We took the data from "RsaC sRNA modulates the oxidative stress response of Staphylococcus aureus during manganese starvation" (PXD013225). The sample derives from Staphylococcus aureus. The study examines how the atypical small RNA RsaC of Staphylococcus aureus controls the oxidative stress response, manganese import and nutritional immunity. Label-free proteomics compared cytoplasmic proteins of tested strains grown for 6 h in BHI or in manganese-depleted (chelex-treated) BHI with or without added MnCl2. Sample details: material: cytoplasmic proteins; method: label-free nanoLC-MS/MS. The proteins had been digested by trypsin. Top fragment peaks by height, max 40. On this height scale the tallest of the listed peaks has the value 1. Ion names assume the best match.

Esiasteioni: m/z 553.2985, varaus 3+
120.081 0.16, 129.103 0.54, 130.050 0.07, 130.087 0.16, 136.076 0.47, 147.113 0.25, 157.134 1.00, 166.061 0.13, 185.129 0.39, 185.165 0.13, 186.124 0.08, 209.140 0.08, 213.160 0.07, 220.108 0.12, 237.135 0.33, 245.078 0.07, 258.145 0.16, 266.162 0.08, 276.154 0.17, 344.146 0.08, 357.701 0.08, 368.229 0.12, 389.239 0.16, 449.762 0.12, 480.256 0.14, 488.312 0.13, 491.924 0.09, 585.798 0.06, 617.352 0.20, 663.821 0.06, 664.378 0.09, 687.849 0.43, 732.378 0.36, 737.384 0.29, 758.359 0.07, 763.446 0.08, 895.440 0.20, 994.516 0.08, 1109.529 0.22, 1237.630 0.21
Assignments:
147.113: y1+ +K
276.154: y2+ +E
389.239: y3+ +L
488.312: y4+ +V
617.352: y5+ +E
732.378: y6+ +D
895.440: y7+ +Y
994.516: y8+ +V
1109.529: y9+ +D
1237.630: y10+ +K
687.849: y11++ +H
737.384: y12++ +V
491.924: y12+++
185.129: b2+ +AI
664.378: b6+
763.446: b7+ +V
585.798: b10++ +YDE
129.103: y1-H2O+
130.087: y1-NH3+
258.145: y2-H2O+
157.134: a2+
185.165: internal-IV-CO
209.140: internal-VH-CO
213.160: internal-IV
237.135: internal-VH
245.078: internal-DE
266.162: internal-HK
344.146: internal-DEV
480.256: internal-VHKD
136.076: immonium Y
Candidate peptides:
  AIVHKDVYDEVLEK, very strong
Mods: none
Matched intensity: 87%
Cleavages seen: 12 of 13
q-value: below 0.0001
From protein: 1-pyrroline-5-carboxylate dehydrogenase (rocA, P63939)
Location: 326-339
Organism: Staphylococcus aureus
Residues the ladder does not order: A1-I2